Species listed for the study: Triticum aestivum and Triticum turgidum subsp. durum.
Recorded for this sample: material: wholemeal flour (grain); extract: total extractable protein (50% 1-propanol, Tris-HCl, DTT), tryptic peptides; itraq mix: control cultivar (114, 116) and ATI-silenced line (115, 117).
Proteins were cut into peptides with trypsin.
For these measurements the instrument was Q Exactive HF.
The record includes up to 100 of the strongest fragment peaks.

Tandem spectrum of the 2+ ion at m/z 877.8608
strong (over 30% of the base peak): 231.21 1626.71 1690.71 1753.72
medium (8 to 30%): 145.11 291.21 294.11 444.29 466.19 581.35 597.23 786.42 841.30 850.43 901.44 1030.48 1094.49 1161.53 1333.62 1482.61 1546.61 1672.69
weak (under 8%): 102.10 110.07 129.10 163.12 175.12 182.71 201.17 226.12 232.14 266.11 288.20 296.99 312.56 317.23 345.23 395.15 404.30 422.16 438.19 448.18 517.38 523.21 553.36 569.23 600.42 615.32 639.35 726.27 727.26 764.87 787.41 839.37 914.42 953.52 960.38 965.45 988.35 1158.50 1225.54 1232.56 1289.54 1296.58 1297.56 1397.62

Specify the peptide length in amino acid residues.
Residues: 13.

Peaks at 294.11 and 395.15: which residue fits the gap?
Difference 101.04, in line with threonine (T) (residue mass 101.05).

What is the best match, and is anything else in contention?
(itraq4)-C(mmts)TAMEDFM(ox)QGM(ox)LR (confidence 0.99)

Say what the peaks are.
y1 at 175.12 | y2 at 288.20 | y7 at 914.42 | y9 at 1158.50 | y10 at 1289.54 | b1 at 294.11 | b2 at 395.15 | b3 at 466.19 | b4 at 597.23 | b5 at 726.27 | b6 at 841.30 | b7 at 988.35 | y7-CH4SO at 850.43 | y8-CH4SO at 965.45 | y9-CH4SO at 1094.49 | y10-CH4SO at 1225.54 | y11-CH4SO at 1296.58 | y12-CH4SO at 1397.62 | b3-H2O at 448.18 | a1 at 266.11 | a3 at 438.19 | a7 at 960.38 | whole tag at 145.11